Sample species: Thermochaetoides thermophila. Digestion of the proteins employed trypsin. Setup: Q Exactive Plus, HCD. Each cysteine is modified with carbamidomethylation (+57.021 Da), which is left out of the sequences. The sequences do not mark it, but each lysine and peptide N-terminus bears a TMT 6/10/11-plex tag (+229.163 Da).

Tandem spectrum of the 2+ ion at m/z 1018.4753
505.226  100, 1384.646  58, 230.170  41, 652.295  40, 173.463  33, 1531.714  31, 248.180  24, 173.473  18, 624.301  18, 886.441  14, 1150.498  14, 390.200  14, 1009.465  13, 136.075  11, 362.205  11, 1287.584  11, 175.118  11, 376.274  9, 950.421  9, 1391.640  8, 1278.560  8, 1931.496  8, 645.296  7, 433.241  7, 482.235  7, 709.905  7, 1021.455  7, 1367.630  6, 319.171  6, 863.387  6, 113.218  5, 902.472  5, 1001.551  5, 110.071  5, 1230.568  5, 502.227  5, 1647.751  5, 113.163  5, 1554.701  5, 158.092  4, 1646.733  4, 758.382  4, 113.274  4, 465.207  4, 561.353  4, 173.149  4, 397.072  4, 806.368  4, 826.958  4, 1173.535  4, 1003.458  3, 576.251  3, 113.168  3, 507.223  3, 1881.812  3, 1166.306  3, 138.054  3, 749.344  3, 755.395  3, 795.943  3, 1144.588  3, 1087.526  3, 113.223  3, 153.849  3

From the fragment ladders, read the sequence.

The precursor ion (m/z 1018.4753, charge 2+) has a neutral mass of 2034.936 Da.

Starting from water plus a proton (19.018), the y series reads from the C-terminus:
y1 175.118: +156.100 = R
y3 319.171: +144.053 = a gap that fits G + S (order open)
y4 482.235: +163.064 = Y
y5 645.296: +163.061 = Y
y6 758.382: +113.086 = L/I
y7 886.441: +128.059 = Q
y ion 1230.568: +344.127 = an unassigned stretch
y ion 1287.584: +57.016 = G
y ion 1384.646: +97.062 = P
y ion 1531.714: +147.068 = F
y ion 1646.733: +115.019 = D
Taking the last y ion from MH+ leaves 389.21 = C(+57.02) with the terminal +229.16

For the b series, read from the N-terminus and start from a proton (1.007):
b1 390.200: +389.193 = C(+57.02) with the terminal +229.16
b2 505.226: +115.026 = D
b3 652.295: +147.069 = F
b4 749.344: +97.049 = P
b5 806.368: +57.024 = G
b6 863.387: +57.019 = G
b7 950.421: +87.034 = S
b8 1021.455: +71.034 = A
b9 1150.498: +129.043 = E
b10 1278.560: +128.062 = Q
b11 1391.640: +113.080 = L/I
b12 1554.701: +163.061 = Y

Together the steps give CDFPGGSAEQLYY(144.053 Da)R, with each open stretch written as its mass. Each L may be isoleucine.

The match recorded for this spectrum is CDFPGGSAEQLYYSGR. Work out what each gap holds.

144.053 = SG (calculated 144.053)
The whole peptide comes to 2034.931 Da, against 2034.936 measured.

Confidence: very high
Peak identities: 175.118 is y1 | 319.171 is y3 | 482.235 is y4 | 645.296 is y5 | 758.382 is y6 | 886.441 is y7 | 1230.568 is y11 | 1287.584 is y12 | 1384.646 is y13 | 1531.714 is y14 | 1646.733 is y15 | 390.200 is b1 | 505.226 is b2 | 652.295 is b3 | 749.344 is b4 | 806.368 is b5 | 863.387 is b6 | 950.421 is b7 | 1021.455 is b8 | 1150.498 is b9 | 1278.560 is b10 | 1391.640 is b11 | 1554.701 is b12 | 158.092 is y1-NH3 | 465.207 is y4-NH3 | 1367.630 is y13-NH3 | 362.205 is a1 | 624.301 is a3 | 1009.465 is parent-H2O(2+) | 136.075 is imm. Y | 230.170 is whole tag